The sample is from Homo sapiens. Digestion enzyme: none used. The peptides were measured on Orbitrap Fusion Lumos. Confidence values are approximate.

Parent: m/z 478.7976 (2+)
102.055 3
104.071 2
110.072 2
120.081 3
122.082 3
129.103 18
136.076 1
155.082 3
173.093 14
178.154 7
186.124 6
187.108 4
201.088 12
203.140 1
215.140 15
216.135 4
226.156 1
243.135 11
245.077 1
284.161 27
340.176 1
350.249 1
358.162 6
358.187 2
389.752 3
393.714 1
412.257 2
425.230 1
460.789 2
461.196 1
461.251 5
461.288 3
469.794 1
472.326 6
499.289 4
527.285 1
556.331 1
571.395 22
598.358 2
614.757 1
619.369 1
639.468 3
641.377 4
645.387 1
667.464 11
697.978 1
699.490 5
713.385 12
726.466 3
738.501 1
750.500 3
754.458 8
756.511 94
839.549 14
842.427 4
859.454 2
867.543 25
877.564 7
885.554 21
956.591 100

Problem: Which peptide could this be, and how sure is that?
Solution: AEGKVRLLA - 99%

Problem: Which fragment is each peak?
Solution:
- y2, 203.140
- y4, 472.326
- y5, 571.395
- y6, 699.490
- y6²⁺, 350.249
- y7, 756.511
- y8, 885.554
- b2, 201.088
- b6, 641.377
- b7, 754.458
- b8, 867.543
- a2, 173.093
- a7, 726.466
- a8, 839.549
- parent-H2O²⁺, 469.794
- parent, 956.591
- int(GK), 186.124
- imm. E, 102.055
Likely co-fragmented peptide: LEDVSKPPA, 2+, precursor 478.26. Ions: y2 187.108, b2 243.135, y3 284.161, b3 358.162, y4 412.257, y5 499.289, y6 598.358, y7 713.385, y8 842.427